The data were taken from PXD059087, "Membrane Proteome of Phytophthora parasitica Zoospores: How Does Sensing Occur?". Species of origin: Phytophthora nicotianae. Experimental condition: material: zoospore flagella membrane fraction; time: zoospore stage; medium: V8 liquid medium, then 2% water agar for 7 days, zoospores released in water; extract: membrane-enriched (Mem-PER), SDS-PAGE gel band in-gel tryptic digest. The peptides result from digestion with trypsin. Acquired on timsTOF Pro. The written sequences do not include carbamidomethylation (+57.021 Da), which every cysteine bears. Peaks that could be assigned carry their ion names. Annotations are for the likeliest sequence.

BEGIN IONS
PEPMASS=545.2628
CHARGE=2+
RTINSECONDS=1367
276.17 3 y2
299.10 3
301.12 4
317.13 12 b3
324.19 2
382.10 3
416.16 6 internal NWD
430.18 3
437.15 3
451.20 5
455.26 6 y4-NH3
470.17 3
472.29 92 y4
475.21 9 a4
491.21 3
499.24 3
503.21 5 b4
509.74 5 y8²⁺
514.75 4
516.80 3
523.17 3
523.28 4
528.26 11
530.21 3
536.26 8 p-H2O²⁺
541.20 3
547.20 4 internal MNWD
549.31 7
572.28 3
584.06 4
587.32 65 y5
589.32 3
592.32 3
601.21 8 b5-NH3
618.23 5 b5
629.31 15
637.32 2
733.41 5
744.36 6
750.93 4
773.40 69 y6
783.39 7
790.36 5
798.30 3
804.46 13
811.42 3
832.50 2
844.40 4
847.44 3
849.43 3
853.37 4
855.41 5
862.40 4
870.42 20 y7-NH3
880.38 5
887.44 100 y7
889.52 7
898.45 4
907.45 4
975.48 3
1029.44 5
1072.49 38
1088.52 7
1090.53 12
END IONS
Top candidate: AMNWDPVTR 99%
PTMs: none | Explained intensity: 62% | Backbone bonds with an ion: 6 of 8 | Precursor neutral mass: 1088.511 Da